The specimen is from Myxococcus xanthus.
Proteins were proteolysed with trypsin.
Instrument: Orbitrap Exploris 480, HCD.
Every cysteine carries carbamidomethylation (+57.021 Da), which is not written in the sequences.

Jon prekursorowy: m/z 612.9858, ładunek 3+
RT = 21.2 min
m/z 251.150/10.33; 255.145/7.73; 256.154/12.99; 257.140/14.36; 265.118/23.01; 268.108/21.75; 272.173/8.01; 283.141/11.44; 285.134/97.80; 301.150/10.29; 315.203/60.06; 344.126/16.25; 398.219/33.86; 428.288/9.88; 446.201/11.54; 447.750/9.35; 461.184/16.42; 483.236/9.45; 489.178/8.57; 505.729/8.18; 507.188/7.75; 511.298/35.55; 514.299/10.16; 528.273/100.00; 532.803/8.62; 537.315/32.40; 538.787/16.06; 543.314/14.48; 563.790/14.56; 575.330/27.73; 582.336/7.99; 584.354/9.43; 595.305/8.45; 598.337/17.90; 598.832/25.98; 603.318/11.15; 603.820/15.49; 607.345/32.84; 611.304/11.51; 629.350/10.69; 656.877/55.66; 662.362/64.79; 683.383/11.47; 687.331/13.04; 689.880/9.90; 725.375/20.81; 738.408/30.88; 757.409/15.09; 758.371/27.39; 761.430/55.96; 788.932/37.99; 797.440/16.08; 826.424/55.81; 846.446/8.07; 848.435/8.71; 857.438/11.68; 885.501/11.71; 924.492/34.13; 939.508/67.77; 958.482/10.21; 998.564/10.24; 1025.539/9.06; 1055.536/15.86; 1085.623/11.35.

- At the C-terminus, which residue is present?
  It is lysine (K).

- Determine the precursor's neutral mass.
  By the relation M = (m/z − 1.00728) × 3, M is 1835.936 Da.

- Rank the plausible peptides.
  EMTYVQSLKAEEIPAK
Posterior probability: 0.99

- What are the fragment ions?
  315.203 (y3); 344.126 (b3-H2O); 428.288 (y4); 507.188 (b4-H2O); 543.314 (y10++); 598.337 (y11-H2O++); 598.832 (y11-NH3++); 607.345 (y11++); 656.877 (y12++); 738.408 (y13++); 757.409 (y7); 788.932 (y14++); 885.501 (y8); 1085.623 (y10)
Probably co-isolated: FHLTGMPPAPR [z=2] - 272.173 (y2); 285.134 (b2); 398.219 (b3); 537.315 (y5); 687.331 (b6); 725.375 (y7); 826.424 (y8); 939.508 (y9)